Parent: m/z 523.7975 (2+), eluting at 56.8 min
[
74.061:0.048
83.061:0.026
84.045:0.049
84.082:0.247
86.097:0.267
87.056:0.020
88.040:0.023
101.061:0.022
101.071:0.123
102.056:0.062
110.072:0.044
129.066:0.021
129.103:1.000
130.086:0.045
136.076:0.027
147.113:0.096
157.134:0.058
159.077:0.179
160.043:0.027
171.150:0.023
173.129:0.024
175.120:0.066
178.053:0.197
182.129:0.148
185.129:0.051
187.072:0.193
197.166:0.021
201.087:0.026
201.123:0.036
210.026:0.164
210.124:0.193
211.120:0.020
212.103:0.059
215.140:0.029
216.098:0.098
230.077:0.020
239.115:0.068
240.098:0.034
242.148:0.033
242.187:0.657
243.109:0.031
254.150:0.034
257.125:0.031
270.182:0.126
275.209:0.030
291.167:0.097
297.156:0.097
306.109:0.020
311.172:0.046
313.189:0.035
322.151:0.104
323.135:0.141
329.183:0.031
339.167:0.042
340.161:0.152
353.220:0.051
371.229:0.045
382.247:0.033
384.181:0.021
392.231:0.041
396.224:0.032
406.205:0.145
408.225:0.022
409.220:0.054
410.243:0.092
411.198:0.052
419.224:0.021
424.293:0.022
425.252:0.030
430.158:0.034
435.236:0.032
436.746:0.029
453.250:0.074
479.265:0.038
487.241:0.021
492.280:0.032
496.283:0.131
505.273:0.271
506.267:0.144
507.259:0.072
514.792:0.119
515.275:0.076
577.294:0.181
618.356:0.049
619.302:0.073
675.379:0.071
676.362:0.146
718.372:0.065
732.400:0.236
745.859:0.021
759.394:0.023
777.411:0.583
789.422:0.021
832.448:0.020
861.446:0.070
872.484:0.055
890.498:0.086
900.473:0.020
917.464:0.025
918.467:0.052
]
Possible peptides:
- (+57.02)-VLTVASQSGK (0.80)
Measured neutral mass: 1045.580 Da
Fragment matches: y1 = 147.113 | y3 = 291.167 | y4 = 419.224 | y6 = 577.294 | y7 = 676.362 | y8 = 777.411 | y9 = 890.498 | b2 = 270.182 | b3 = 371.229 | b9 = 900.473 | y1-17 = 130.086 | y8-18 = 759.394 | y9-18 = 872.484 | y9-18(2+) = 436.746 | b3-18 = 353.220 | a1 = 129.103 | a2 = 242.187 | parent-18(2+) = 514.792 | AS internal = 159.077 | TV-28 internal = 173.129 | TV internal = 201.123 | LT internal = 215.140 | SQ internal = 216.098 | immonium T = 74.061 | immonium Q-17 = 84.045 | immonium K-17 = 84.082 | immonium L/I = 86.097 | immonium Q = 101.071

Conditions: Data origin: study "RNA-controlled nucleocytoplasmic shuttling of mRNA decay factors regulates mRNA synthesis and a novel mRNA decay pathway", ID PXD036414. Derived from Saccharomyces cerevisiae. Recorded for this sample: treatment: anti-FLAG pull-down (bait Xrn1-FLAG); extract: SDS-PAGE in-gel tryptic digest. Peptides were generated by digestion with trypsin. Acquired on Q Exactive with HCD.